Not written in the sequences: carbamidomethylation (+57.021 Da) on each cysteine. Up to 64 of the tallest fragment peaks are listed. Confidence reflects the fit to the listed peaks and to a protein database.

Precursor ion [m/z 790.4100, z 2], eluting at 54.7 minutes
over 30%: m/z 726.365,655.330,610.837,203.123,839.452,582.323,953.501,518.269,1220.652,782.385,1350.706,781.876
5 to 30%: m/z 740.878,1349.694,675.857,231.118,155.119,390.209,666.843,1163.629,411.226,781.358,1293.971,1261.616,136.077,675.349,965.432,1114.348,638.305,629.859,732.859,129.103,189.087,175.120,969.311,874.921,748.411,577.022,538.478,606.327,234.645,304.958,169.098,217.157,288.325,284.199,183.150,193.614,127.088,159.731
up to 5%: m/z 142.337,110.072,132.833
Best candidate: VMEGPLNLAHQQSR (secure, 99%)
Modifications: none; Chemical formula: C66H110N22O21S; Theoretical neutral mass: 1578.7937 Da; Bonds covered: 11 of 13; Protein match: Nuclear receptor-binding factor 2 (NRBF2, Q96F24); Residues: 3-16; Organism: Homo sapiens; Order not shown by the fragments: P5-L6, Q12-S13
Annotated peaks: 110.072: imm. H; 175.120: y1; 203.123: a2; 231.118: b2; 390.209: y3; 411.226: y7-H2O²⁺; 518.269: y4; 582.323: y10²⁺; 610.837: y11²⁺; 638.305: y5-NH3; 655.330: y5; 666.843: y12-NH3²⁺; 675.349: y12²⁺; 726.365: y6; 740.878: y13²⁺; 839.452: y7; 953.501: y8; 1163.629: y10; 1220.652: y11; 1349.694: y12

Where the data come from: The sample derives from Homo sapiens. Peptides were fragmented with HCD.